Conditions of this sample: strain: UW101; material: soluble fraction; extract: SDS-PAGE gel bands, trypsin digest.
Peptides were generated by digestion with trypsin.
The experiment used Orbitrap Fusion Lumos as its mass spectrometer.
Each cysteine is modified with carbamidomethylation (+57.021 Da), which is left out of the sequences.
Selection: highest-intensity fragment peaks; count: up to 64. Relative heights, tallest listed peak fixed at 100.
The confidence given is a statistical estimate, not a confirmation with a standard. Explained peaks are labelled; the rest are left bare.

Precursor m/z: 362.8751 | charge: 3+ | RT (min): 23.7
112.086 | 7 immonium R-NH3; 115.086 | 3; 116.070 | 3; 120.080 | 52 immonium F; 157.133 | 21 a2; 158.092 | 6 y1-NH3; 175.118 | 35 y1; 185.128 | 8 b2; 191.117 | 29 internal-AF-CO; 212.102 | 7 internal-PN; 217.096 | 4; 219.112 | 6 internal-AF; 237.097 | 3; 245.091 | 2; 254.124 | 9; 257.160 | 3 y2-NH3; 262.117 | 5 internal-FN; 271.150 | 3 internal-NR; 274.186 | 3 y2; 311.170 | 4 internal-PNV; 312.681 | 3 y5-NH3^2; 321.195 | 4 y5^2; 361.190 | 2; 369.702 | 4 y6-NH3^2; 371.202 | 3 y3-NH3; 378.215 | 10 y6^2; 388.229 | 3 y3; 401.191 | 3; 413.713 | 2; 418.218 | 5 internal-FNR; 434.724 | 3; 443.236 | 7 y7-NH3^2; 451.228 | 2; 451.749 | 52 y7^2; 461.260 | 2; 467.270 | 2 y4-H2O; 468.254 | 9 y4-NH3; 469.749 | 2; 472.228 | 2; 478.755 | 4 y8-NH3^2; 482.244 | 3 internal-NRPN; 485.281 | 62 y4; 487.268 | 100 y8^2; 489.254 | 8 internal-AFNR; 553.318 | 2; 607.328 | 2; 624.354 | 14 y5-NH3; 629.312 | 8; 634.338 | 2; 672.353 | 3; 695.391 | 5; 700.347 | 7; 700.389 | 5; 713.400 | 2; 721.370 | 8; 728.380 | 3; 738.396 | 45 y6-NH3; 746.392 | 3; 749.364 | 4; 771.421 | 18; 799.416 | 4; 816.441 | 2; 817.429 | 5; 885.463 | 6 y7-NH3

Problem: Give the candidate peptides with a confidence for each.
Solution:
  IAFNRPNVR	very high, 99%

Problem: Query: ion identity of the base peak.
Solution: The ion y8^2 accounts for m/z 487.268: the last 8 residues (AFNRPNVR), charge 2+.

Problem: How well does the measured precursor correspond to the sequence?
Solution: The theoretical value, m/z 362.8771, yields a relative error of -5.5 ppm.

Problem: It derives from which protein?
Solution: 1,4-dihydroxy-2-naphthoyl-CoA synthase (menB, A5FG70), residues 23 to 31.